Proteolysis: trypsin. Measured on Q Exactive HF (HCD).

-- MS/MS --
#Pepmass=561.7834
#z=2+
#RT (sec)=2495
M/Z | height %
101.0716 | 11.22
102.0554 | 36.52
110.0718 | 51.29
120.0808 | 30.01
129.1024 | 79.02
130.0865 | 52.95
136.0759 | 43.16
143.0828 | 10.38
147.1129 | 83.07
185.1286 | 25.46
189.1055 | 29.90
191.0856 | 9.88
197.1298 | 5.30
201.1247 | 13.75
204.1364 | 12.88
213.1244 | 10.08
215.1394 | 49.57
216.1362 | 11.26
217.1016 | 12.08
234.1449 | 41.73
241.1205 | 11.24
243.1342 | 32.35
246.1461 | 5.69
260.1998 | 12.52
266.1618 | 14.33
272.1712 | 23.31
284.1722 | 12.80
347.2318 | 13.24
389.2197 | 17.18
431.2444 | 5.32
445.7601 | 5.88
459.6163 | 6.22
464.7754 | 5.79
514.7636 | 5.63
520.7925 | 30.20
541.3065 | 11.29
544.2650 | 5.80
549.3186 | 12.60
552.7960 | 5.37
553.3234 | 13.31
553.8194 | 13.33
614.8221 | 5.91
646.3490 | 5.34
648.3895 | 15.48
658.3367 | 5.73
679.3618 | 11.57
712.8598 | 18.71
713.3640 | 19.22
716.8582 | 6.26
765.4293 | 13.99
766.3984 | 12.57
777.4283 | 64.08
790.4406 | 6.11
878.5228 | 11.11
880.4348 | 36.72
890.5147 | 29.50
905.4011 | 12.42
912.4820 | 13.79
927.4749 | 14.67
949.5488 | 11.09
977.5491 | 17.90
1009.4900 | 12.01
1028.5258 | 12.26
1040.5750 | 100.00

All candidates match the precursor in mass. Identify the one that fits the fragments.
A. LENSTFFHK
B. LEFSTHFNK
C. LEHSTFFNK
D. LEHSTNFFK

A, LENSTFFHK.

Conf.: 0.99
What each peak is:
- 147.1129: y1
- 129.1024: y1-18
- 130.0865: y1-17
- 110.0718: imm. H
- 215.1394: a2
- 880.4348: y7
- 102.0554: imm. E
- 243.1342: b2
- 120.0808: imm. F
- 266.1618: y2-18
- 284.1722: y2
- 766.3984: y6
- 1009.4900: y8
- 679.3618: y5
- 431.2444: y3